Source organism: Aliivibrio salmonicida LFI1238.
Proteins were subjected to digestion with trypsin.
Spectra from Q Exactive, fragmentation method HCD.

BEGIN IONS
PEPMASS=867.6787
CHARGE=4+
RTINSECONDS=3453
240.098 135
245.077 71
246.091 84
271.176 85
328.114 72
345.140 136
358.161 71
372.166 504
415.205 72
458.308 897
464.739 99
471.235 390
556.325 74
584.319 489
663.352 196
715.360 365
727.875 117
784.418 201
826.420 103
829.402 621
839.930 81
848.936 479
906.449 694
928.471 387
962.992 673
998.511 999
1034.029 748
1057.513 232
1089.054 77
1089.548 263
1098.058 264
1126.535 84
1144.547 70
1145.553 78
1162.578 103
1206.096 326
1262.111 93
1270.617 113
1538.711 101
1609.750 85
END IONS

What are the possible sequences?
AHYVLMNVESEQAAIDELETAFRYNDAVLR
Confidence: 99%

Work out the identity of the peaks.
458.31 → y4
663.35 → y11^2
727.88 → y12^2
784.42 → y13^2
848.94 → y14^2
906.45 → y15^2
962.99 → y16^2
998.51 → y17^2
1034.03 → y18^2
1098.06 → y19^2
1162.58 → y20^2
1206.10 → y21^2
1270.62 → y22^2
372.17 → b3
471.24 → b4
584.32 → b5
715.36 → b6
829.40 → b7
415.21 → b7^2
928.47 → b8
464.74 → b8^2
1057.51 → b9
1144.55 → b10
271.18 → y2-NH3
839.93 → y14-H2O^2
1089.05 → y19-H2O^2
1089.55 → y19-NH3^2
1262.11 → y22-NH3^2
1126.54 → b10-H2O
556.33 → a5
245.08 → internal DE
246.09 → internal MN
345.14 → internal SEQ
358.16 → internal IDE
1145.55 → b10 M+1

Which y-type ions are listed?
y4, y11, y12, y13, y14, y15, y16, y17, y18, y19, y20, y21 and y22.

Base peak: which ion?
m/z 998.511 is assigned as y17^2, that is, the last 17 residues (AIDELETAFRYNDAVLR), charge 2+.